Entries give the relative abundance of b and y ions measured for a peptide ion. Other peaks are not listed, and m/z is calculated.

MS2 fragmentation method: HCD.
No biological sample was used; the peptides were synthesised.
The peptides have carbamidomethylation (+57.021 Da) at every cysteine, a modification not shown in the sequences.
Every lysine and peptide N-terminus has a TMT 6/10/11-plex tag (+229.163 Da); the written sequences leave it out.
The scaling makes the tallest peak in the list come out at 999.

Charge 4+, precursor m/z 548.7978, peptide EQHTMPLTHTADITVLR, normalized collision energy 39
175.119; 446 y1
288.203; 89 y2
312.669; 678 b3^2
359.213; 321 b1
363.193; 874 b4^2
387.271; 125 y3
428.713; 196 b5^2
435.559; 54 b9^3
477.239; 143 b6^2
487.271; 999 b2
513.291; 125 y9^2
531.263; 36 b12^3
533.781; 107 b7^2
563.814; 107 y10^2
584.305; 54 b8^2
601.403; 642 y5
620.356; 36 y11^2
624.330; 232 b3
668.883; 196 y12^2
716.430; 518 y6
725.378; 161 b4
734.403; 54 y13^2
787.467; 535 y7
856.418; 250 b5
888.515; 500 y8
1025.574; 143 y9
1126.621; 71 y10
1336.758; 36 y12

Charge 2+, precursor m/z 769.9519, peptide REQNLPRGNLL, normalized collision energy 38
132.102; 61 y1
245.186; 151 y2
386.271; 908 b1
435.753; 272 b5^2
484.280; 242 b6^2
515.314; 394 b2
562.330; 878 b7^2
590.841; 242 b8^2
643.372; 182 b3
647.862; 545 b9^2
669.404; 999 y6
704.405; 696 b10^2
757.415; 515 b4
782.488; 272 y7
870.500; 454 b5
896.531; 151 y8
1024.590; 454 y9
1153.632; 818 y10

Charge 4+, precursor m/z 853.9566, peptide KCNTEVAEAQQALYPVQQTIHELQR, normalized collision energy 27
595.834; 143 b6^2
631.352; 143 b7^2
674.870; 999 y11^2
682.363; 143 y5
695.874; 428 b8^2
731.392; 428 b9^2
756.402; 285 y12^2
795.422; 571 b10^2
848.462; 143 y14^2
859.451; 428 b11^2
894.969; 856 b12^2
896.495; 143 y7
951.511; 856 b13^2
1033.043; 571 b14^2
1348.733; 571 y11

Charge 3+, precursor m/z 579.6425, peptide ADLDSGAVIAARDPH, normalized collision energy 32
156.077; 430 y1
253.130; 999 y2
301.207; 20 b1
333.670; 10 y6^2
390.212; 40 y7^2
416.234; 80 b2
439.746; 20 y8^2
524.258; 20 y4
529.318; 30 b3
595.295; 80 y5
644.345; 90 b4
666.332; 200 y6
685.385; 30 b12^2
731.377; 10 b5
742.899; 939 b13^2
779.416; 140 y7
788.399; 110 b6
791.425; 20 b14^2
859.436; 190 b7
878.484; 30 y8
958.504; 90 b8

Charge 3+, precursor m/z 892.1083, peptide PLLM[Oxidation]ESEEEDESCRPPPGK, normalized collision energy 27
564.313; 333 y8^2
628.835; 999 y9^2
724.456; 666 y5
975.935; 333 b14^2

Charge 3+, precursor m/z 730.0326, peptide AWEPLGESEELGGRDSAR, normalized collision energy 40
175.119; 509 y1
246.156; 40 y2
301.207; 450 b1
331.172; 30 y6^2
333.188; 490 y3
359.683; 20 y7^2
416.225; 150 y8^2
448.215; 90 y4
480.746; 120 y9^2
487.287; 320 b2
545.268; 20 y10^2
588.784; 130 y11^2
616.329; 999 b3
681.816; 60 y13^2
713.382; 90 b4
718.359; 50 y7
738.358; 20 y14^2
786.884; 340 y15^2
826.466; 120 b5
831.443; 40 y8
851.406; 40 y16^2
883.488; 120 b6
928.455; 50 b15^2
944.445; 110 y17^2
960.486; 30 y9
971.971; 20 b16^2
1007.489; 60 b17^2
1012.530; 70 b7
1099.562; 60 b8
1176.560; 30 y11
1228.605; 30 b9
1357.647; 40 b10
1362.624; 30 y13
1572.761; 30 y15

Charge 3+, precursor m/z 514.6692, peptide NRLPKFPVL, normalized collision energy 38
132.102; 260 y1
231.170; 260 y2
250.661; 999 b2^2
307.203; 217 b3^2
328.223; 825 y3
344.213; 174 b1
465.305; 43 y6^2
475.292; 348 y4
500.314; 260 b2
534.358; 348 b5^2
607.892; 434 b6^2
613.398; 521 b3
656.419; 217 b7^2
705.953; 130 b8^2
710.451; 130 b4
832.549; 43 y5
929.602; 348 y6
1042.686; 87 y7

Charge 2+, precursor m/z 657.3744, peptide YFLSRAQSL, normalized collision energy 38
132.102; 300 y1
219.134; 524 y2
347.193; 75 y3
393.234; 999 b1
448.763; 649 b5^2
484.282; 100 b6^2
540.302; 899 b2
548.311; 425 b7^2
574.331; 100 y5
591.827; 350 b8^2
653.386; 974 b3
661.363; 325 y6
740.418; 350 b4
774.447; 275 y7
921.515; 699 y8
967.556; 75 b6